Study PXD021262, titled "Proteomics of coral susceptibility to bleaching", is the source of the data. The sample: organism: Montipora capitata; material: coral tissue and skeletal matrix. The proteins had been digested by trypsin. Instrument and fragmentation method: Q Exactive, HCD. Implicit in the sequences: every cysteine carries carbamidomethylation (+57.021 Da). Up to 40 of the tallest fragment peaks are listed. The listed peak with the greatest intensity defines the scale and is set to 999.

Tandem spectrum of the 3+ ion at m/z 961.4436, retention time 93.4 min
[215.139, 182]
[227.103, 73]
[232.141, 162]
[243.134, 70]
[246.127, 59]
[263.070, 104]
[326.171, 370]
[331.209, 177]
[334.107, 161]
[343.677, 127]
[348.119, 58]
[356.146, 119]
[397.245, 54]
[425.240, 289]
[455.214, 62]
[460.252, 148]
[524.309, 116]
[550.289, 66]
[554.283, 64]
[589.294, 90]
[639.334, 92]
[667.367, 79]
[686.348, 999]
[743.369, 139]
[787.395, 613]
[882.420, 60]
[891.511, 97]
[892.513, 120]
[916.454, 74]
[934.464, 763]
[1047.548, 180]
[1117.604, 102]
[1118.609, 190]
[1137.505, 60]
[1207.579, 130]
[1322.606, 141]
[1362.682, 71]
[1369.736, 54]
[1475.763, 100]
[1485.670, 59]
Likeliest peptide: EIPVEVVDNEDGTYDCLFTPEEVGR, probability 99%
Chemical formula: C124H188N30O47S; Calculated mass: 2881.2964 Da; Matched intensity: 78%; Residues the ladder does not order: E1-I2, P3-V6, V7-T13, G24-R25
Peak labels: y2+ = 232.141; y3+ = 331.209; y4+ = 460.252; y5+ = 589.294; y6+ = 686.348; y6++ = 343.677; y7+ = 787.395; y8+ = 934.464; y9+ = 1047.548; y10+ = 1207.579; y11+ = 1322.606; y12+ = 1485.670; b2+ = 243.134; b6+ = 667.367; y8-H2O+ = 916.454; b5-H2O+ = 550.289; a2+ = 215.139; PE internal = 227.103; PVE internal = 326.171; PEE internal = 356.146; PVEV internal = 425.240; PEEV internal = 455.214; PVEVV internal = 524.309; PVEVVD internal = 639.334